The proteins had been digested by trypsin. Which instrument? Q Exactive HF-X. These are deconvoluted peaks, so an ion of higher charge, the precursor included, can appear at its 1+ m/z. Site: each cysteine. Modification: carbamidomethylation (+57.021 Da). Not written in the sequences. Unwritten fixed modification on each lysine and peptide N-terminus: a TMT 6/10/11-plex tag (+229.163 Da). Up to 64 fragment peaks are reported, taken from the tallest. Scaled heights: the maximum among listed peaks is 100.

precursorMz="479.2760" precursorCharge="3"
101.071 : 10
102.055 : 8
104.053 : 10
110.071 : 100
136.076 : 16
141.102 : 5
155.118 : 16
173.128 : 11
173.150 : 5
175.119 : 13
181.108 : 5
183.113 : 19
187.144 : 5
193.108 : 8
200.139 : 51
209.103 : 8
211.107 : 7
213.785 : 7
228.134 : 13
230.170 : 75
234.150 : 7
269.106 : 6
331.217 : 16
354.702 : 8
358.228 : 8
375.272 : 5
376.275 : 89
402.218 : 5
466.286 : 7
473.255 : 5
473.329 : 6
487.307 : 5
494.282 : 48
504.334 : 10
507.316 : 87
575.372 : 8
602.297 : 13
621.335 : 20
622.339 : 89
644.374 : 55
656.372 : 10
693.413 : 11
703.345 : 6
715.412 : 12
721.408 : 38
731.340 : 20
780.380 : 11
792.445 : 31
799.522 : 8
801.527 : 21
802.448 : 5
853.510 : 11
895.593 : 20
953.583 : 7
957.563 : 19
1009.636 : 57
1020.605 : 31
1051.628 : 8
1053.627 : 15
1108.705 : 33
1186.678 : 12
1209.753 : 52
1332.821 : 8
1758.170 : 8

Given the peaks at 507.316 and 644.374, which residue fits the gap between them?
They sit 137.058 apart, and that matches histidine (H) (residue mass 137.059).

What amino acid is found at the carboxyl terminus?
Lysine, symbol K.

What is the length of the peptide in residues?
It has 8 residues.

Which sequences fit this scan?
TYQVAHMK
Confidence: secure, 99%

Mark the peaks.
{"376.28": "y1", "507.32": "y2", "644.37": "y3", "715.41": "y4", "331.22": "b1", "494.28": "b2", "622.34": "b3", "721.41": "b4", "792.45": "b5", "466.29": "a2", "693.41": "a4", "181.11": "internal-AH-CO", "200.14": "internal-QV-CO", "209.10": "internal-AH", "228.13": "internal-QV", "269.11": "internal-HM", "101.07": "imm Q", "104.05": "imm M", "110.07": "imm H", "136.08": "imm Y", "230.17": "whole tag"}